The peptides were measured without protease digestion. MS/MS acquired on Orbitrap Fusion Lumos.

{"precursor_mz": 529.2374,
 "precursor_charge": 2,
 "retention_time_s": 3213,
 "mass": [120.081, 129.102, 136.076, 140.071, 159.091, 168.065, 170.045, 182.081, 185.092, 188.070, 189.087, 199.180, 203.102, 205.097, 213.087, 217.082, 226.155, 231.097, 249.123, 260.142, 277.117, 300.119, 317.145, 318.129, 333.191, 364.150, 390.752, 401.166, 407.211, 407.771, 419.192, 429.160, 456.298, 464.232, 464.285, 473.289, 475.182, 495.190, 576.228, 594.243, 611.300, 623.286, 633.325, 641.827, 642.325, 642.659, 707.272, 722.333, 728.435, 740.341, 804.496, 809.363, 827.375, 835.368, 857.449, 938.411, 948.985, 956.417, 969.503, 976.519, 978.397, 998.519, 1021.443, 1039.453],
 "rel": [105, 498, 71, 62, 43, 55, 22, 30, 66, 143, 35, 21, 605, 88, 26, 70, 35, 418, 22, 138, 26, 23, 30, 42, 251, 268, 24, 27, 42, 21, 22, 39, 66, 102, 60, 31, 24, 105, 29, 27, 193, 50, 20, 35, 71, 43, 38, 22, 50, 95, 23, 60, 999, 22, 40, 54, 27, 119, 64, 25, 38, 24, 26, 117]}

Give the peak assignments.
- y1 +W, 205.097
- y2 +K, 333.191
- y3 +M, 464.232
- y4 +F, 611.300
- y5 +E, 740.341
- y6 +S, 827.375
- y7 +E, 956.417
- b2 +TE, 231.097
- b3 +S, 318.129
- b5 +EF, 594.243
- y5-H2O, 722.333
- y6-H2O, 809.363
- y7-H2O, 938.411
- b2-H2O, 213.087
- b3-H2O, 300.119
- b4-H2O, 429.160
- b5-H2O, 576.228
- b6-H2O, 707.272
- b7-H2O, 835.368
- a2, 203.102
- internal ES-CO, 189.087
- internal ES, 217.082
- internal EF-CO, 249.123
- internal MK, 260.142
- internal EF, 277.117
- internal SEF, 364.150
- internal FMK, 407.211
- internal SEFM, 495.190
- imm. F, 120.081
- imm. W, 159.091

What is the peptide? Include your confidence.
TESEFMKW - 99%

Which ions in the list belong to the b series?
b2, b3 and b5.

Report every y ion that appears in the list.
y1, y2, y3, y4, y5, y6 and y7.